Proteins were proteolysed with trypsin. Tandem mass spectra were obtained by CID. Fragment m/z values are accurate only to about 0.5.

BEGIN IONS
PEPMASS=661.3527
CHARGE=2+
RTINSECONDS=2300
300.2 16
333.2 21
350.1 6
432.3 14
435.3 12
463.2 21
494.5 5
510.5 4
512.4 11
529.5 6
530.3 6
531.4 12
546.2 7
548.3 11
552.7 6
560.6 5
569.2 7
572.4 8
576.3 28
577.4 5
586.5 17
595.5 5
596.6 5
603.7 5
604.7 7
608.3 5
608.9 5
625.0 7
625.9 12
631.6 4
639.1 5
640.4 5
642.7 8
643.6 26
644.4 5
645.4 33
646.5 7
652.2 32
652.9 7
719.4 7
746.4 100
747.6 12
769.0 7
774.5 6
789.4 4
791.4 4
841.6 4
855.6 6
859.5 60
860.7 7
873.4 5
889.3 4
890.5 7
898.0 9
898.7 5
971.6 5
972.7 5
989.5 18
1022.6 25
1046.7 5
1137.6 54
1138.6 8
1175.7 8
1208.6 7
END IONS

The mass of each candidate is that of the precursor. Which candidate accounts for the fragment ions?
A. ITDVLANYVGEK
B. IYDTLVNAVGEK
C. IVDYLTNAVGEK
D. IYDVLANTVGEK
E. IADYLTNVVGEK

IADYLTNVVGEK (E). Series b and y, matched ions: 9 for A, 8 for B, 8 for C, 9 for D and 19 for E.

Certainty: 99%
Peaks accounted for: 300.2 b3, 333.2 y3, 432.3 y4, 435.3 a4, 463.2 b4, 531.4 y5, 548.3 a5, 576.3 b5, 577.4 b5 isotope, 645.4 y6, 646.5 y6 isotope, 652.2 parent-H2O 2+, 746.4 y7, 747.6 y7 isotope, 774.5 b7-NH3, 791.4 b7, 841.6 y8-H2O, 859.5 y8, 860.7 y8 isotope, 873.4 b8-NH3, 890.5 b8, 971.6 b9-H2O, 989.5 b9, 1022.6 y9, 1046.7 b10, 1137.6 y10, 1138.6 y10 isotope, 1175.7 b11, 1208.6 y11